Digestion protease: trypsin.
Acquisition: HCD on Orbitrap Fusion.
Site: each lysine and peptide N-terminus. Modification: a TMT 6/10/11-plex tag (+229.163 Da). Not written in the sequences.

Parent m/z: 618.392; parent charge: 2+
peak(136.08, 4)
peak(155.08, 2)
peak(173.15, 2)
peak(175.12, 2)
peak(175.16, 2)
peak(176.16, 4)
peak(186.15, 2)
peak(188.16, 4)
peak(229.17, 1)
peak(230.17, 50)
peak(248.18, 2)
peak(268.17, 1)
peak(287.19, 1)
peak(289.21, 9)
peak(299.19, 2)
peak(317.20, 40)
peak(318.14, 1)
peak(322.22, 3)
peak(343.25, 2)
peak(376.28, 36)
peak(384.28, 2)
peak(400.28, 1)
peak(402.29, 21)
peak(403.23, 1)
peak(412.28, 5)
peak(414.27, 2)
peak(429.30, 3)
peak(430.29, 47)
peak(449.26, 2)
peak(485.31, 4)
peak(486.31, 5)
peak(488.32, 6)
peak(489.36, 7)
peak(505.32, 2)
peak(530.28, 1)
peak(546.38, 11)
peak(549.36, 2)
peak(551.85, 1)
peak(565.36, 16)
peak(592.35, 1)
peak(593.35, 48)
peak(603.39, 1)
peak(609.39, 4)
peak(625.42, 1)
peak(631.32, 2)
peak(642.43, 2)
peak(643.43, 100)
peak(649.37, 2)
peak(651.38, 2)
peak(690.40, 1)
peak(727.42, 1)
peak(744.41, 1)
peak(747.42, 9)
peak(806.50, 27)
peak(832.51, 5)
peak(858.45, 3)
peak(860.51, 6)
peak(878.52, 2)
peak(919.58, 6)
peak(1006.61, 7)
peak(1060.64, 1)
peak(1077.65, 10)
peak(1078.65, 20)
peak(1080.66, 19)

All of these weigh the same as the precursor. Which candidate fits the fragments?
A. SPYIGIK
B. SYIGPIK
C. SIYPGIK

Option C.

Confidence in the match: high
Ion assignments: 136.08: Y immonium | 155.08: int(PG) | 230.17: whole tag | 268.17: int(PGI) | 289.21: a1 | 317.20: b1 | 318.14: int(YPG) | 322.22: y4++ | 376.28: y1 | 402.29: a2 | 412.28: b2-H2O | 430.29: b2 | 489.36: y2 | 546.38: y3 | 565.36: a3 | 593.35: b3 | 609.39: parent-H2O++ | 625.42: y4-H2O | 643.43: y4 | 690.40: b4 | 747.42: b5 | 806.50: y5 | 832.51: a6 | 860.51: b6 | 919.58: y6